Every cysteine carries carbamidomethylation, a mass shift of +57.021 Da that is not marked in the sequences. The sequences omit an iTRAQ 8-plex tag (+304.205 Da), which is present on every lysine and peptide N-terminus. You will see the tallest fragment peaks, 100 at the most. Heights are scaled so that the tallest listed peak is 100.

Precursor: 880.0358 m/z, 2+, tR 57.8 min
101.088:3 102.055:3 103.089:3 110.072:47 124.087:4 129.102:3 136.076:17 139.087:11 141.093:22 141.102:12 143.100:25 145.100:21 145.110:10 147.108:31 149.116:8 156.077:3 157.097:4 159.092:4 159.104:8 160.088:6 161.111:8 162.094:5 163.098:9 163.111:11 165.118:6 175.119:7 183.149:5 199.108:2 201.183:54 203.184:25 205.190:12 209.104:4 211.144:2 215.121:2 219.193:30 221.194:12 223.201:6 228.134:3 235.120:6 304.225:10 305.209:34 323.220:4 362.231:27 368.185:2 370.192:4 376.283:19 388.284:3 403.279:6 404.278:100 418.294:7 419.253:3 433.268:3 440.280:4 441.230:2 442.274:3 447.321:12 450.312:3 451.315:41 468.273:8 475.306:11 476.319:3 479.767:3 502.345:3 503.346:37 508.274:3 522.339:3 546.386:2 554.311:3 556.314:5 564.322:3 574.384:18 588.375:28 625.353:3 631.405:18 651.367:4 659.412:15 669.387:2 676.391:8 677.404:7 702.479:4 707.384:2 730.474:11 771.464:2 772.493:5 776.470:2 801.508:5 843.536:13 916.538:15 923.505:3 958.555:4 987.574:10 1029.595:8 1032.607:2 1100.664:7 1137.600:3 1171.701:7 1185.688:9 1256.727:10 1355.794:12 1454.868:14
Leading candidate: VVAGVAN[Deamidated]ALAHK, probability 0.99
Chemical formula: C65[13C]14H135N21[15N]2O21
Theoretical neutral mass: 1758.0613 Da
Explained intensity: 46%
Observed mass: 1758.057 Da
Order not fixed by the main ion series: none
Peak labels:
m/z 110.072: immonium H
m/z 129.102: int(GV-28)
m/z 157.097: int(GV)
m/z 209.104: int(AH)
m/z 228.134: int(VAG)
m/z 305.209: intact tag
m/z 376.283: a1
m/z 404.278: b1
m/z 451.315: y1
m/z 503.346: b2
m/z 546.386: a3
m/z 556.314: y8-17^2
m/z 574.384: b3
m/z 588.375: y2
m/z 631.405: b4
m/z 659.412: y3
m/z 702.479: a5
m/z 730.474: b5
m/z 772.493: y4
m/z 801.508: b6
m/z 843.536: y5
m/z 916.538: b7
m/z 958.555: y6
m/z 987.574: b8
m/z 1029.595: y7
m/z 1100.664: b9
m/z 1171.701: b10
m/z 1185.688: y9
m/z 1256.727: y10
m/z 1355.794: y11

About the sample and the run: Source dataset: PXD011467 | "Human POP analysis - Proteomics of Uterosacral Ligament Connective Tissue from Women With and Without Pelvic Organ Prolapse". Sample from Homo sapiens. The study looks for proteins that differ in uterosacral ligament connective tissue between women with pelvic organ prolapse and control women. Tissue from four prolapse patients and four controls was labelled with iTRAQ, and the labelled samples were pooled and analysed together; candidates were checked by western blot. Sample conditions: material: uterosacral ligament connective tissue. The proteins had been digested by trypsin. Source instrument: Q Exactive.